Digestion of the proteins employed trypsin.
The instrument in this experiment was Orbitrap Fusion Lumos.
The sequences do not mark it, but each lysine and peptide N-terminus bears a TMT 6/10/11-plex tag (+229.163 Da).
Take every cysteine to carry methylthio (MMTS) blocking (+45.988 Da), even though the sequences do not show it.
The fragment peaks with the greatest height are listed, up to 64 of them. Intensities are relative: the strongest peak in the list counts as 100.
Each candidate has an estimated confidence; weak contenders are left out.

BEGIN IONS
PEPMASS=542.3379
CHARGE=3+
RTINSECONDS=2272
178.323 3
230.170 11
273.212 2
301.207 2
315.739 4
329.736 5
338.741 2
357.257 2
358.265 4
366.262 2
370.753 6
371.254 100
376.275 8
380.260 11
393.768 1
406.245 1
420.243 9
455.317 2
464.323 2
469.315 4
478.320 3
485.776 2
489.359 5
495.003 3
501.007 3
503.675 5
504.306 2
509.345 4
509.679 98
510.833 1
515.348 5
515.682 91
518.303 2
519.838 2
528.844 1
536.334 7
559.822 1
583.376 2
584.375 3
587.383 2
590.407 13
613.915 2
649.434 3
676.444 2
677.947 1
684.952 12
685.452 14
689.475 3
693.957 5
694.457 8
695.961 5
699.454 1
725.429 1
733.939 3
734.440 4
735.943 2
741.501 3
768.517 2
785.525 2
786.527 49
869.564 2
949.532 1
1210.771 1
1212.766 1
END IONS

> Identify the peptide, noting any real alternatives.
AKT[Phospho]PVTLK (99%)

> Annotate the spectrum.
376.275 y1, 489.359 y2, 590.407 y3, 689.475 y4, 786.527 y5, 393.768 y5++, 301.207 b1, 329.736 b2++, 420.243 b3++, 518.303 b5++, 358.265 y1-H2O, 768.517 y5-H2O, 869.564 y6-H3PO4, 949.532 y6-H2O, 613.915 y7-H3PO4++, 741.501 b3-H3PO4, 371.254 b3-H3PO4++, 469.315 b5-H3PO4++, 519.838 b6-H3PO4++, 559.822 b6-H2O++, 273.212 a1, 509.679 parent-H3PO4+++, 536.334 parent-H2O+++, 230.170 whole tag

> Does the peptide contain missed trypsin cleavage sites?
The number of missed sites is 1: after K2.

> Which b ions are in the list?
b1, b2, b3 and b5.

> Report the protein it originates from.
Lamina-associated polypeptide 2, isoforms beta/delta/epsilon/gamma (Tmpo, Q61029), residues 205 to 212.